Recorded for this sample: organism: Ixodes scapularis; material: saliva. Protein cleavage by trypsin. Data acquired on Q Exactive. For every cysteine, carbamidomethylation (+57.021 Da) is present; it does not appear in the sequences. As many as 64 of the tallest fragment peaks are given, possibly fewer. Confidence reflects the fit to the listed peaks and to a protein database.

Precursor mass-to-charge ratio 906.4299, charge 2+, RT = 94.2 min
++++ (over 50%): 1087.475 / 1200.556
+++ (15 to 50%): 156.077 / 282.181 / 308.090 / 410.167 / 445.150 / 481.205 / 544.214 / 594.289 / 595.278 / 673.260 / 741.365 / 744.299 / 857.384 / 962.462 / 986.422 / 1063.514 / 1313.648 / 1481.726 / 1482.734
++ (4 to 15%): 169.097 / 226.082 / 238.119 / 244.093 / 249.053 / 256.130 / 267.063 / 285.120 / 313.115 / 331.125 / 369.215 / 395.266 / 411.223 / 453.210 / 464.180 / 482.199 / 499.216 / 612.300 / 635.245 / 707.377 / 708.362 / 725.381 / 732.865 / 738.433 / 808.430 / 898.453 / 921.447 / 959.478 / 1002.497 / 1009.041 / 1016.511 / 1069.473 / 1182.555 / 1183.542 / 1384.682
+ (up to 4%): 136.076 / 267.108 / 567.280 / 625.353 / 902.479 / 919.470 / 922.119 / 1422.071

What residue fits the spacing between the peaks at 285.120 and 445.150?
The interval measures 160.030 and matches cysteine (C) with carbamidomethylation, residue mass 160.031.

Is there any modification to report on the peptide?
No reportable modification.

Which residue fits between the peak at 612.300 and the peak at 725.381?
For a gap of 113.081, the match is leucine or isoleucine (L/I), with residue mass 113.084.

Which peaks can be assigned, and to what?
156.077 y1 | 169.097 int. PA | 226.082 b2-18 | 238.119 int. SPA-18 | 244.093 b2 | 256.130 int. SPA | 267.108 y2-18 | 282.181 int. PAL | 285.120 y2 | 313.115 b3-18 | 331.125 b3 | 369.215 int. SPAL | 395.266 int. PALL | 410.167 b4-18 | 445.150 y3 | 481.205 b5-18 | 499.216 b5 | 544.214 y4 | 594.289 b6-18 | 595.278 b6-17 | 612.300 b6 | 625.353 int. PALLTE | 673.260 y5 | 707.377 b7-18 | 708.362 b7-17 | 725.381 b7 | 741.365 y13^2+ | 744.299 y6 | 857.384 y7 | 986.422 y8 | 1069.473 y9-18 | 1087.475 y9 | 1182.555 y10-18 | 1200.556 y10 | 1313.648 y11 | 1384.682 y12 | 1481.726 y13 | 1482.734 y13 isotope

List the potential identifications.
- ENSPALLTELAEVCEH	0.99